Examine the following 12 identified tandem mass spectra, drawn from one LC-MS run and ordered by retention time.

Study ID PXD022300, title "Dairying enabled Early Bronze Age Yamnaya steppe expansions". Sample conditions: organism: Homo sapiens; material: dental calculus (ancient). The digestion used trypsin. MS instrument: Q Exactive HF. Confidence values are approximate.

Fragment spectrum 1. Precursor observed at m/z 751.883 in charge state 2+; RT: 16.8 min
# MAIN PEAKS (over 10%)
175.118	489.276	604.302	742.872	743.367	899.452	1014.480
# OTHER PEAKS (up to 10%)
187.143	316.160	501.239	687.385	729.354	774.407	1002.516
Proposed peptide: RASGEVEAVDGVTGR
Est. probability: 90%
Matched peaks: 489.276 [y5], 1014.480 [b10], 743.367 [p-NH3(2+)], 175.118 [y1], 742.872 [p-H2O(2+)], 604.302 [y6], 899.452 [b9], 729.354 [b7], 501.239 [b5], 774.407 [y8], 316.160 [y3-NH3], 1002.516 [y10]

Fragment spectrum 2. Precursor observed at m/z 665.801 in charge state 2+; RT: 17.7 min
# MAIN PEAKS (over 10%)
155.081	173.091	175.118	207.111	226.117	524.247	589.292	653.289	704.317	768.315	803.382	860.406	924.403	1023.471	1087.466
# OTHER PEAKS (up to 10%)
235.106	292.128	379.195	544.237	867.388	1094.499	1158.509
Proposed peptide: ATAYGVDETTM[+15.9949]R
Est. probability: 99%
Matched peaks: 226.117 [b3-H2O], 924.403 [y8], 860.406 [y8-CH4SO], 768.315 [y6], 155.081 [b2-H2O], 704.317 [y6-CH4SO], 1087.466 [y9], 175.118 [y1], 1023.471 [y9-CH4SO], 207.111 [int. AY-CO], 803.382 [y7-CH4SO], 653.289 [y5], 173.091 [b2], 589.292 [y5-CH4SO], 524.247 [y4], 1094.499 [y10-CH4SO], 867.388 [y7], 1158.509 [y10], 235.106 [int. AY], 544.237 [y9(2+)], 292.128 [int. AYG]

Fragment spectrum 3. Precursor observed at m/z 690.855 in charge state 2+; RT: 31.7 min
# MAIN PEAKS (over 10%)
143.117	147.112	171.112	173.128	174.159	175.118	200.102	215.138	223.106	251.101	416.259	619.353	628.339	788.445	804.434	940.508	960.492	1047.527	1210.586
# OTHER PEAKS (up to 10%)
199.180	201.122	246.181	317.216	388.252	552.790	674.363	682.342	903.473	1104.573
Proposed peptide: AVYSGDSAELAAVK
Est. probability: 99%
Matched peaks: 1047.527 [y11], 143.117 [a2], 960.492 [y10], 1210.586 [y12], 171.112 [b2], 147.112 [y1], 223.106 [int. YS-CO], 251.101 [int. YS], 788.445 [y8], 317.216 [y3], 682.342 [p-NH3(2+)], 388.252 [y4], 246.181 [y2], 903.473 [y9]

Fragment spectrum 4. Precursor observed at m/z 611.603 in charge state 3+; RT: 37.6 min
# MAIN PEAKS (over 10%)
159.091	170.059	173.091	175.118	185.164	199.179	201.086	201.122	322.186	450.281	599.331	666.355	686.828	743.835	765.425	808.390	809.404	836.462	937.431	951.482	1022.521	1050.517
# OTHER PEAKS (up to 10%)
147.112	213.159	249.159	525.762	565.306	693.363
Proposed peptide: WC[+57.0215]DGTYLEDQDKFR
Est. probability: 99%
Matched peaks: 159.091 [Imm-W], 175.118 [y1], 937.431 [y7], 808.390 [y6], 1050.517 [y8], 322.186 [y2], 743.835 [y12(2+)], 450.281 [y3], 525.762 [y8(2+)], 565.306 [y4], 693.363 [y5]

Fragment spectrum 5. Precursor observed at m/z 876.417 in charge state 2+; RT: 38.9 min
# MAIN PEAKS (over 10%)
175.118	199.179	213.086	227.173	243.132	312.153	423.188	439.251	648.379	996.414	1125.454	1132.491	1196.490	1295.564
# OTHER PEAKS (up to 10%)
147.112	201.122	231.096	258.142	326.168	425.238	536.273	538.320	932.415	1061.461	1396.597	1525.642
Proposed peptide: LLETVAESDEELM[+15.9949]EK
Est. probability: 99%
Matched peaks: 1196.490 [y10], 199.179 [a2], 227.173 [b2], 1132.491 [y10-CH4SO], 1125.454 [y9], 996.414 [y8], 439.251 [b4-H2O], 243.132 [int. LE], 213.086 [int. ET-H2O], 423.188 [y3], 1295.564 [y11], 1061.461 [y9-CH4SO], 147.112 [y1], 1525.642 [y13], 1396.597 [y12], 231.096 [int. ET], 538.320 [b5-H2O], 258.142 [y2-H2O], 201.122 [int. TV], 536.273 [y4], 932.415 [y8-CH4SO]

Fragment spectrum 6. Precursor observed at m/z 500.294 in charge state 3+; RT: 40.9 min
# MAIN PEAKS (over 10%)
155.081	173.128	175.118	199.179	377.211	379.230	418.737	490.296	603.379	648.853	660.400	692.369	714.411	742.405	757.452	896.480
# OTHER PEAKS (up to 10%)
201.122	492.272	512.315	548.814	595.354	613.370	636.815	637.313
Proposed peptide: IRLETEPGILTTR
Est. probability: 99%
Matched peaks: 490.296 [y4], 742.405 [b6], 379.230 [y7(2+)], 896.480 [b8], 660.400 [y6], 377.211 [y3], 757.452 [y7], 175.118 [y1], 714.411 [a6], 603.379 [y5], 155.081 [int. PG], 512.315 [b4], 595.354 [b5-H2O]

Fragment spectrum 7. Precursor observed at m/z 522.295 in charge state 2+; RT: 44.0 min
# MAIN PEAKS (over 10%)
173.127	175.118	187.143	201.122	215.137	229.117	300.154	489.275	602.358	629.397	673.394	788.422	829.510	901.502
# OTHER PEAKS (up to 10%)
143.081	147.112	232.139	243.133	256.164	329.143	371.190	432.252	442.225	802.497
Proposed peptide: AALDALGSIGR
Est. probability: 99%
Matched peaks: 489.275 [y5], 788.422 [y8], 602.358 [y6], 673.394 [y7], 300.154 [int. ALD], 201.122 [int. SI], 175.118 [y1], 901.502 [y9], 229.117 [int. LD], 173.127 [int. SI-CO], 143.081 [b2], 371.190 [b4], 442.225 [b5], 256.164 [b3], 232.139 [y2], 432.252 [y4]

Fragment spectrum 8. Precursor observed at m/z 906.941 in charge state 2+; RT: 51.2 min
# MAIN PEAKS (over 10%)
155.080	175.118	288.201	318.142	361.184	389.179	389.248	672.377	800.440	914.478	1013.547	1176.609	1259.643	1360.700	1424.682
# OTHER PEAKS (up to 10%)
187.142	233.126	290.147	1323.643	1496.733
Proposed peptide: GPYATM[+15.9949]YVNQPWTIR
Est. probability: 99%
Matched peaks: 672.377 [y5], 914.478 [y7], 1176.609 [y9], 318.142 [b3], 1013.547 [y8], 175.118 [y1], 155.080 [b2], 1259.643 [y10-CH4SO], 389.179 [b4], 800.440 [y6], 361.184 [a4], 1424.682 [y11], 389.248 [y3], 288.201 [y2], 1323.643 [y10], 290.147 [a3]

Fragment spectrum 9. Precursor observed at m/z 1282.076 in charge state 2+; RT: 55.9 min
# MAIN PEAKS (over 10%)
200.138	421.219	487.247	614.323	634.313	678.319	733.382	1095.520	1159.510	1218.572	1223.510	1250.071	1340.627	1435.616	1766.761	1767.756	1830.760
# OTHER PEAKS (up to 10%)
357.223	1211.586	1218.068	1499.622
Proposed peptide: TAAKDFVTTEFEPM[+15.9949]WDAADVM[+15.9949]R
Est. probability: 90%
Matched peaks: 1250.071 [p-CH4SO(2+)], 1223.510 [y10], 1159.510 [y10-CH4SO], 733.382 [b7], 1340.627 [b12], 487.247 [b5], 1830.760 [y15], 678.319 [y6], 634.313 [b6], 200.138 [int. AK], 614.323 [y6-CH4SO], 1767.756 [y15-CH4SO+i], 421.219 [y3], 1766.761 [y15-CH4SO], 1435.616 [y12-CH4SO], 1211.586 [b11], 1499.622 [y12], 357.223 [y3-CH4SO]

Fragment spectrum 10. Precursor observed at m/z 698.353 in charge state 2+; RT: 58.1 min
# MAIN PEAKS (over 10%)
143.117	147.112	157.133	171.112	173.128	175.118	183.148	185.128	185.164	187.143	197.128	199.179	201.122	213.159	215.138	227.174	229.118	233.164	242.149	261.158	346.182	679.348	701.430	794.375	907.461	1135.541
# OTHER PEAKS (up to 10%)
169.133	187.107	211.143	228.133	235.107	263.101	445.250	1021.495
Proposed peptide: FLNNLDSFVGGGR
Est. probability: 99%
Matched peaks: 175.118 [y1], 794.375 [y8], 233.164 [a2], 679.348 [y7], 346.182 [y4], 1135.541 [y11], 907.461 [y9], 261.158 [b2], 1021.495 [y10], 445.250 [y5]

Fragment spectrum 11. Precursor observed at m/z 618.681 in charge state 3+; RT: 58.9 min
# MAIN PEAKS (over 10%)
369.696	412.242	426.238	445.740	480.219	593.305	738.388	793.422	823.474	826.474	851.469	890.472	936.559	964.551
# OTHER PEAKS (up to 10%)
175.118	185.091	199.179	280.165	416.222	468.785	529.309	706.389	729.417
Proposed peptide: INRPEQLIPSLLSAM[+15.9949]R
Est. probability: 99%
Matched peaks: 826.474 [y8-CH4SO], 890.472 [y8], 851.469 [b7], 964.551 [b8], 426.238 [b7(2+)], 445.740 [y8(2+)], 738.388 [b6], 369.696 [b6(2+)], 823.474 [a7], 936.559 [a8], 593.305 [y5], 480.219 [y4], 793.422 [y7], 706.389 [y6], 175.118 [y1], 416.222 [y4-CH4SO], 729.417 [y7-CH4SO], 185.091 [int. PS], 529.309 [y5-CH4SO]

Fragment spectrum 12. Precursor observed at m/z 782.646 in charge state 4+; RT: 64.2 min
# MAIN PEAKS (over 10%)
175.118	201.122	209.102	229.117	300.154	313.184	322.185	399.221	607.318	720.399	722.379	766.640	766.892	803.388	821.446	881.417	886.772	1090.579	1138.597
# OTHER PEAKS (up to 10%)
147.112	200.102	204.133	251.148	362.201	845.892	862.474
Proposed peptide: DLAVAHIAALDYLAGGRDM[+15.9949]AEHVFNVGTGK
Est. probability: 98%
Matched peaks: 300.154 [b3], 229.117 [b2], 201.122 [a2], 722.379 [y7], 881.417 [y17(2+)], 1090.579 [b11], 766.892 [p-CH4SO(4+)+i], 766.640 [p-CH4SO(4+)], 209.102 [int. AH], 886.772 [y25(3+)], 399.221 [b4], 607.318 [b6], 821.446 [y8], 720.399 [b7], 803.388 [y23(3+)], 322.185 [int. AHI], 862.474 [b9], 845.892 [y16(2+)], 362.201 [y4], 147.112 [y1], 251.148 [int. HI], 204.133 [y2]